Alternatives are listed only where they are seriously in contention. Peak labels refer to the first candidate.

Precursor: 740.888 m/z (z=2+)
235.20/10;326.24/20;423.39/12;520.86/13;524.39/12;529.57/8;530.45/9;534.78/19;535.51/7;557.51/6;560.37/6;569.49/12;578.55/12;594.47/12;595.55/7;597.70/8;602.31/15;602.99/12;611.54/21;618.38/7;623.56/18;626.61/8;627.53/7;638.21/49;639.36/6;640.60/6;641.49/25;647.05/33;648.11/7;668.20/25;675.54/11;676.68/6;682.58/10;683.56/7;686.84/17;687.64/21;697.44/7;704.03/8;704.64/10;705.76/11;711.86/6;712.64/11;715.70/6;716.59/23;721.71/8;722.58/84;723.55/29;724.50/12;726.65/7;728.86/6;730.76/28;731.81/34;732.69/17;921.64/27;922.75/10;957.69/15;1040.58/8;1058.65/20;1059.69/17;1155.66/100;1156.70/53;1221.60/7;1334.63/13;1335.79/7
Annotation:
mz,ion
326.24,b3
423.39,y3 or b4
524.39,y4
560.37,b5
578.55,y10++
611.54,b11++
623.56,y5
638.21,y11-H2O++
647.05,y11++
668.20,b12++
675.54,y12++
731.81,precursor-H2O++
921.64,y8
922.75,y8 iso1
957.69,b9
1058.65,b10 or y9
1155.66,y10
1156.70,y10 iso1
1221.60,b11
1334.63,b12
1335.79,b12 iso1
Top hit: MGHPHGLQVTYLK (confident, 99%)
Mods: none
Elemental formula: C67H105N19O17S
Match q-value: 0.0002
Source protein: ArfGAP with dual PH domains 1 (Adap1, E9PY16)
Residues: 189-201
Species: Mus musculus
Precursor neutral mass: 1479.761 Da
Stretches of unproven order: P4-H5, G6-Q8, T10-Y11

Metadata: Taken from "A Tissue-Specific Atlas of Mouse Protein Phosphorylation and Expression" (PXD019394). Taxonomy: Mus musculus. Conditions of this sample: run type: fraction series; material: brain; extract: whole proteome, in-gel tryptic digest; fraction: 9. enzyme=trypsin. Mass spectrometer LTQ Orbitrap, fragmentation CID. The fragment scans are low resolution (about ±0.5 m/z).